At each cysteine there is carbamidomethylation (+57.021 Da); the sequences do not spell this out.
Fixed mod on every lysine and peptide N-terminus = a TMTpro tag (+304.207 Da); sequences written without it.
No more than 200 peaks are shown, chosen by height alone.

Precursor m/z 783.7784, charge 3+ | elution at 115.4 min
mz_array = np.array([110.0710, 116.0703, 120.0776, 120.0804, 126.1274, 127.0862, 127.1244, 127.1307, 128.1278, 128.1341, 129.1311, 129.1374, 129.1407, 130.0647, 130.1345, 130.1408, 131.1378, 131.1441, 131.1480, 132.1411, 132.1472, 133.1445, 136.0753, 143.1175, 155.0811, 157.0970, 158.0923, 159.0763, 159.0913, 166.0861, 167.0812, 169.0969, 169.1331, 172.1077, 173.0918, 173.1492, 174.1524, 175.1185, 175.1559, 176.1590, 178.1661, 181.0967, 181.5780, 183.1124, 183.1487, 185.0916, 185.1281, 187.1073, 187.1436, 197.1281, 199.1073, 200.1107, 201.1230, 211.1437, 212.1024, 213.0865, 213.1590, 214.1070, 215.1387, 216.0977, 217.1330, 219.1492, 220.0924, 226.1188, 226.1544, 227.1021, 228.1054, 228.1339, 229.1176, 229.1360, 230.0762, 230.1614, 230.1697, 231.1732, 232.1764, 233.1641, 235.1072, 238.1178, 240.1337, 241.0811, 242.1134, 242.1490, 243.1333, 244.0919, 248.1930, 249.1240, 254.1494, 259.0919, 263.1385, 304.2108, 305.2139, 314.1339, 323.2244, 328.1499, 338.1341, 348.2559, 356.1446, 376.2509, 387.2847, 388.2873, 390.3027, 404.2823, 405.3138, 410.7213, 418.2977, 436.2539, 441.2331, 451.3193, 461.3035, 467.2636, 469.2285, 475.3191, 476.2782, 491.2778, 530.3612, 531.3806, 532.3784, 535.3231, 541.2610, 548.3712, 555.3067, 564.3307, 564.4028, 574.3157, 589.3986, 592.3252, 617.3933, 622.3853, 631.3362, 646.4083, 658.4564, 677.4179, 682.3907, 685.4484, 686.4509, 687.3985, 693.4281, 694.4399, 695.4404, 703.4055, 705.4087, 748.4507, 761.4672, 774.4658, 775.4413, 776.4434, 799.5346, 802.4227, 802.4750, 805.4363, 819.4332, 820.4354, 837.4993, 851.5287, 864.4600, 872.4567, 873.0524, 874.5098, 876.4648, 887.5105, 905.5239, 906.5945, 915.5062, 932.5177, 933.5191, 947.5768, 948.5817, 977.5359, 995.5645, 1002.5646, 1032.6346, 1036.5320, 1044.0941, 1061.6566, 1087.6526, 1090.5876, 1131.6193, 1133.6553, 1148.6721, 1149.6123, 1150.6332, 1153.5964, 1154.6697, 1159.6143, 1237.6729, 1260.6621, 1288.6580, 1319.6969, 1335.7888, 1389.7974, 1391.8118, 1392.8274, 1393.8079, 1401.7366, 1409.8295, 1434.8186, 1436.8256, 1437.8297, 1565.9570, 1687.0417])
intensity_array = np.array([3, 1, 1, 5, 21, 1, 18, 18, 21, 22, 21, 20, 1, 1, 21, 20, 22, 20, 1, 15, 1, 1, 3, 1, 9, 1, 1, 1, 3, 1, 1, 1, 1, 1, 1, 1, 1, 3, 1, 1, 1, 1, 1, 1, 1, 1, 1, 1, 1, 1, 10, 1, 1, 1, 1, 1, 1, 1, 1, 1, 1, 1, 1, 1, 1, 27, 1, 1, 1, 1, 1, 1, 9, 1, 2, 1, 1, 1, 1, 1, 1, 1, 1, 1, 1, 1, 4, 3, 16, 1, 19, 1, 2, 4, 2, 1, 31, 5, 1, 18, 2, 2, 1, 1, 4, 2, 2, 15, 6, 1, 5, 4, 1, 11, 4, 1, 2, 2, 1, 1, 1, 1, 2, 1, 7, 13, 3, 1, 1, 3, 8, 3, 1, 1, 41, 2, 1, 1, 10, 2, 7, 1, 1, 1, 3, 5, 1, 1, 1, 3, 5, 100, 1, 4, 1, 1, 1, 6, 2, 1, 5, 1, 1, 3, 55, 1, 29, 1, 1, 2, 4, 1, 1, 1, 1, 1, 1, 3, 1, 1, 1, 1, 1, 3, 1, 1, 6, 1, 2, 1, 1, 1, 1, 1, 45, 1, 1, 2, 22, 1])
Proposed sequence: ADTLDLPEELPGVKPF
Probability: 99%
Modified residues: only the fixed ones
Molecular formula: C96[13C]14H175N19[15N]4O32
Monoisotopic mass: 2348.3125 Da
Mass error: +0.4 ppm
Bonds covered: 13 of 15
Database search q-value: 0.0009
Species: Mus musculus
Measured neutral mass: 2348.313 Da
Peptide ends: one end was not made by the enzyme
Stretches of unproven order: P7-E8, G12-V13
What each peak is:
* 120.0804 = immonium F
* 126.1274 = reporter ion
* 127.1244 = reporter ion
* 127.1307 = reporter ion
* 128.1278 = reporter ion
* 128.1341 = reporter ion
* 129.1311 = reporter ion
* 129.1374 = reporter ion
* 129.1407 = reporter ion
* 130.1345 = reporter ion
* 130.1408 = reporter ion
* 131.1378 = reporter ion
* 131.1441 = reporter ion
* 131.1480 = reporter ion
* 132.1411 = reporter ion
* 132.1472 = reporter ion
* 133.1445 = reporter ion
* 166.0861 = y1+
* 254.1494 = int(PGV)
* 263.1385 = y2+
* 305.2139 = intact tag
* 338.1341 = int(PEE-H2O)
* 348.2559 = a1+
* 356.1446 = int(PEE)
* 376.2509 = b1+
* 469.2285 = int(LPEE)
* 491.2778 = b2+
* 564.3307 = a3+
* 574.3157 = b3-H2O+
* 589.3986 = int(GVK)
* 592.3252 = b3+
* 677.4179 = a4+
* 686.4509 = int(PGVK)
* 687.3985 = b4-H2O+
* 695.4404 = y3+
* 705.4087 = b4+
* 802.4227 = b5-H2O+
* 820.4354 = b5+
* 851.5287 = y5+
* 905.5239 = a6+
* 915.5062 = b6-H2O+
* 933.5191 = b6+
* 948.5817 = y6+
* 1044.0941 = b14++
* 1061.6566 = y7+
* 1131.6193 = a8+
* 1159.6143 = b8+
* 1260.6621 = a9+
* 1288.6580 = b9+
* 1401.7366 = b10+

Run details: The sample derives from Mus musculus. Cleaved with trypsin. Run on Orbitrap Fusion Lumos.